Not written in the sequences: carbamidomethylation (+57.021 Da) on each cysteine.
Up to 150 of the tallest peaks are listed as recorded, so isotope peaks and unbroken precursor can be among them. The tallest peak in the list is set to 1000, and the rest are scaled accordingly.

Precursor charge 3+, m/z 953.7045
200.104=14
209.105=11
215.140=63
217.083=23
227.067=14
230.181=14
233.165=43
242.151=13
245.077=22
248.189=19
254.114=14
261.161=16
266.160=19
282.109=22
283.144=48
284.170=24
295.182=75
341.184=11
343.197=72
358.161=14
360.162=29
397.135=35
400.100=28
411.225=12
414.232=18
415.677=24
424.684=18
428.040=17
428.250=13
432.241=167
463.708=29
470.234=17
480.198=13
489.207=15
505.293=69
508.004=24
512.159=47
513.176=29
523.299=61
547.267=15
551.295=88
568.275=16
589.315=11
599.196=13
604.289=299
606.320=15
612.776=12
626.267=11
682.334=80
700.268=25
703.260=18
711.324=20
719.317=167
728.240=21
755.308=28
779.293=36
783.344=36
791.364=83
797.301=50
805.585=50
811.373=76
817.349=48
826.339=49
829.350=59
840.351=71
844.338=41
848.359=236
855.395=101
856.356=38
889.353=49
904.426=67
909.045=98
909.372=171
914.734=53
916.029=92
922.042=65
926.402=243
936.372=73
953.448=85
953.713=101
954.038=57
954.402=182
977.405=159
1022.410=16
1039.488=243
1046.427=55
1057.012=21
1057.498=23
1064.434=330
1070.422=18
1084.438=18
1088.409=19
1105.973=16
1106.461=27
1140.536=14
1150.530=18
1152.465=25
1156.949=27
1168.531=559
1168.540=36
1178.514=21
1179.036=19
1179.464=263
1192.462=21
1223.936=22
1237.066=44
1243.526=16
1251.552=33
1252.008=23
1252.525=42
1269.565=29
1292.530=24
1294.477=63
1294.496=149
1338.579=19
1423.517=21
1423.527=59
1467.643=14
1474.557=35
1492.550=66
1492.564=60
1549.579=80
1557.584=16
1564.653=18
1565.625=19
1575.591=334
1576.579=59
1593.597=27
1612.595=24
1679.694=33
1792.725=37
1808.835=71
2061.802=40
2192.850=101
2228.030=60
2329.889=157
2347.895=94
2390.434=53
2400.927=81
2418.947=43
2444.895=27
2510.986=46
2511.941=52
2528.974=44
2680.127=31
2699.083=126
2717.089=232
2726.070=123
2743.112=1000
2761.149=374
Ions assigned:
- y2, 295.18
- y3, 432.24
- y4, 547.27
- y5, 604.29
- y6, 719.32
- y6++, 360.16
- y7, 848.36
- y7++, 424.68
- y8, 977.41
- y8++, 489.21
- y9, 1064.43
- y10, 1179.46
- y11, 1294.50
- y12, 1423.53
- b2, 215.14
- b3, 343.20
- b4, 414.23
- b5, 551.30
- b6, 682.33
- b7, 811.37
- b8, 926.40
- b8++, 463.71
- b9, 1039.49
- b10, 1168.53
- b11, 1269.57
- b13, 1565.63
- y7-H2O++, 415.68
- y8-H2O++, 480.20
- y9-H2O, 1046.43
- y12-H2O++, 703.26
- y13-H3PO4, 1492.55
- y14-H3PO4, 1593.60
- y14-H3PO4++, 797.30
- y20-H3PO4, 2347.90
- y21-H3PO4, 2418.95
- b10-H2O, 1150.53
- b13-H3PO4, 1467.64
- b21-H3PO4, 2329.89
- a5, 523.30
- a10, 1140.54
- internal QA, 200.10
- internal AH, 209.11
- internal SE, 217.08
- internal ED-H2O, 227.07
- internal LQ, 242.15
- internal ED, 245.08
- internal EDL, 358.16
- internal HMED, 513.18
Candidate: TLQAHMEDLETS[Phospho]EDDSEEDGDHNR[Label:13C(6)] (95%)
Mods: phosphorylation on S12 and a heavy SILAC label on R24 | Formula: C102[13C]6H166N33O54PS | Calculated mass: 2858.0917 Da | Mass error: -0.0 ppm | Explained intensity: 41% | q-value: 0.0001 | Species: Homo sapiens | Measured neutral mass: 2858.092 Da

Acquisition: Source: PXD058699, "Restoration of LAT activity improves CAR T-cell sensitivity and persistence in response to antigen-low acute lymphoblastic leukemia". The sample material stems from Homo sapiens. The proteins had been digested by trypsin. Instrument for these spectra: Q Exactive HF-X. Where isotope peaks gave a fragment's charge, it was converted to its singly charged m/z.